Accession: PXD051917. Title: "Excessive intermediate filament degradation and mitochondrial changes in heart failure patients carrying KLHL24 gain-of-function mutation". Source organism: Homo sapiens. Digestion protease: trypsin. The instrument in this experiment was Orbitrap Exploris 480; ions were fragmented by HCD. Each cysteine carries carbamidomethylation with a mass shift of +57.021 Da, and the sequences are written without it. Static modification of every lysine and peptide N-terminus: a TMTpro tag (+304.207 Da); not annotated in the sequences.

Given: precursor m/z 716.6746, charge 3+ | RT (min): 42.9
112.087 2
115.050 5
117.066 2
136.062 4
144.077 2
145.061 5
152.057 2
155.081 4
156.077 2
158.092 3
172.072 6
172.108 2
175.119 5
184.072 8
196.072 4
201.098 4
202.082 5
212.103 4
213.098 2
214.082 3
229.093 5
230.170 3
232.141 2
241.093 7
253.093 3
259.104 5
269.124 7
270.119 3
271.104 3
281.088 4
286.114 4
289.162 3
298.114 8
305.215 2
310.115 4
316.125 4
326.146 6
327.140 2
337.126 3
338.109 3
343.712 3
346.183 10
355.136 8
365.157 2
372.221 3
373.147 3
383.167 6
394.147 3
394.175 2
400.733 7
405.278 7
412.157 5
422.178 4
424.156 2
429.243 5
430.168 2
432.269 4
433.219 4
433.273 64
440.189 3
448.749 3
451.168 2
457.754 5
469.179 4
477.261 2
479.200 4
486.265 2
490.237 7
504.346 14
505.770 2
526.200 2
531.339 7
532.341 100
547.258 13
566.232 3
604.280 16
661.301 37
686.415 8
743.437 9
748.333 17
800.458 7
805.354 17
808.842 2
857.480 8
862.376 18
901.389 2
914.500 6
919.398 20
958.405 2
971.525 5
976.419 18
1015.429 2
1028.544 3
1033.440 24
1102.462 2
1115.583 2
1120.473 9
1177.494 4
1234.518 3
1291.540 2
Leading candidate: QVPGGGGGGGSGGGGGSGGGGSGGGR
P(correct): 99%
Mods: only the fixed ones | Formula: C76[13C]7H135N31[15N]2O34 | Monoisotopic mass: 2147.0025 Da | Precursor error: -0.2 ppm | Bonds covered: 24 of 25 | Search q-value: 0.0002 | Protein match: Signal recognition particle subunit SRP68 (SRP68, Q9UHB9) | Residues: 6-31 | Taxon: Homo sapiens | Observed mass: 2147.002 Da | Residues the ladder does not order: P3-G4
Fragment annotation:
b2	532.341
b1	433.273
y9	661.301
y15	1033.440
y13	919.398
y14	976.419
y12	862.376
y10	748.333
y11	805.354
y8	604.280
a2	504.346
y7	547.258
y4	346.183
y16	1120.473
b5	743.437
b4	686.415
b7	857.480
internal-GGS-H2O	184.072
b6	800.458
internal-PGGG	269.124
y6	490.237
a1	405.278
internal-PGGGG	326.146
internal-GGG	172.072
internal-PGGGGG	383.167
b8	914.500
y1	175.119
internal-GG	115.050
internal-GS	145.061
internal-GGGG	229.093
internal-GGGS	259.104
b9	971.525
internal-GGS	202.082
y17	1177.494
internal-PGG	212.103
y5	433.219
internal-PG	155.081
y1-NH3	158.092
b10	1028.544
y18	1234.518
y3	289.162
y15-H2O	1015.429
y11-H2O²⁺	394.175
y19	1291.540
y14-H2O	958.405
imm R-NH3	112.087
y13-H2O	901.389
y2	232.141
internal-GS-CO	117.066
y24²⁺	808.842
b11	1115.583
whole tag	305.215
y16-H2O	1102.462